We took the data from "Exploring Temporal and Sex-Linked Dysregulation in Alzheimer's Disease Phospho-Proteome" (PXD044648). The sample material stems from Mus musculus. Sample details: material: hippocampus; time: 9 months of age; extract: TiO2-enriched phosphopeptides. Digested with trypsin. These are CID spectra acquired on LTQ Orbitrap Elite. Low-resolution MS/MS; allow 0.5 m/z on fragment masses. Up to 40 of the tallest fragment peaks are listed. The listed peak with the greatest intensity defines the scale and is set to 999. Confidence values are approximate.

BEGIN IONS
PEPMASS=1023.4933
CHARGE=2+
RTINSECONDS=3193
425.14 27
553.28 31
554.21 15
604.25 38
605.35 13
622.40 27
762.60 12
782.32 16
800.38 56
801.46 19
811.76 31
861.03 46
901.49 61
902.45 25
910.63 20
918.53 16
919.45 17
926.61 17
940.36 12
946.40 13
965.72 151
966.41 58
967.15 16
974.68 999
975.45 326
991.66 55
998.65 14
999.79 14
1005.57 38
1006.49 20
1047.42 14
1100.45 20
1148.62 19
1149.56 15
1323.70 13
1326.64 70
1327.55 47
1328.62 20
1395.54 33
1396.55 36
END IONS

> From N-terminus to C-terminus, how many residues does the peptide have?
18 residues long.

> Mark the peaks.
604.25 [y5]; 901.49 [y8]; 1100.45 [y10]; 861.03 [y15++]; 425.14 [b4]; 553.28 [b5]; 946.40 [b8]; 1395.54 [y13-H3PO4]; 965.72 [y17-H2O++]; 622.40 [b6-H3PO4]; 919.45 [b9-H3PO4]; 1047.42 [b10-H3PO4]; 1148.62 [b11-H3PO4]; 974.68 [precursor-H3PO4++]; 554.21 [b5 13C]; 605.35 [y5 13C]; 902.45 [y8 13C]; 1149.56 [b11-H3PO4 13C]

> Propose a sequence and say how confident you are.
{"PLDVKS[Phospho]PEAQTPVQEEAK": "near certain"}

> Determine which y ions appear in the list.
y5, y8, y10 and y15.

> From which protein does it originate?
Neurofilament heavy polypeptide (Nefh, P19246), residues 829 to 846.

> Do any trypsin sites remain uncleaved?
Count: 1. Location: after K5.

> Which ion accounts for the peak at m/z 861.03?
The ion at m/z 861.03 is y15++, corresponding to the last 15 residues (VKSPEAQTPVQEEAK), charge 2+.